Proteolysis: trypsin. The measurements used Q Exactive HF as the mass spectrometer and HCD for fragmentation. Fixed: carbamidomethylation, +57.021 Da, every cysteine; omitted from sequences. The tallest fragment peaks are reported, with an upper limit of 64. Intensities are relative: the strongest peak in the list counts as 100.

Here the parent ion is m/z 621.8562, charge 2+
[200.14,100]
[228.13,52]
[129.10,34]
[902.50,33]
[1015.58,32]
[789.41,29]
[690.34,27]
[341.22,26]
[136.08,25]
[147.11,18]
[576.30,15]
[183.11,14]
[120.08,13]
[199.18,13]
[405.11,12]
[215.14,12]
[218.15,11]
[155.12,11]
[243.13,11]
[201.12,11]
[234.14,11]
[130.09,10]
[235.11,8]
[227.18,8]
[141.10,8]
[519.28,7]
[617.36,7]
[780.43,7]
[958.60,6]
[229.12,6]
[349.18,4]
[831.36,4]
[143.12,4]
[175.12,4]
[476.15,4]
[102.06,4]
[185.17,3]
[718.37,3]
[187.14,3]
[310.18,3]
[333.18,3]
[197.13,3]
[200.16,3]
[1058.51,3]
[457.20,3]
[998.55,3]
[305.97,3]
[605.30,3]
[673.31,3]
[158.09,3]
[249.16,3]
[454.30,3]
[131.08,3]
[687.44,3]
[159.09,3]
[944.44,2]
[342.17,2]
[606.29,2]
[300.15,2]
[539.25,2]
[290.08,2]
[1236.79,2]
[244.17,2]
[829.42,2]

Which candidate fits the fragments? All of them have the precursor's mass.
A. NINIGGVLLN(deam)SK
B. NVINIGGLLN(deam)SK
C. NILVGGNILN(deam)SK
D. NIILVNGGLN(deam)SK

Choice D (NIILVNGGLN(deam)SK).

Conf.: near certain
Peak assignments: {"129.10": "y1-H2O", "130.09": "y1-NH3", "147.11": "y1", "199.18": "internal-II-CO", "200.14": "a2", "201.12": "internal-LN(deam)-CO", "227.18": "internal-II", "228.13": "b2", "229.12": "internal-LN(deam)", "234.14": "y2", "341.22": "b3", "349.18": "y3", "454.30": "b4", "519.28": "y5", "576.30": "y6", "673.31": "y7-NH3", "690.34": "y7", "789.41": "y8", "902.50": "y9", "998.55": "y10-NH3", "1015.58": "y10"}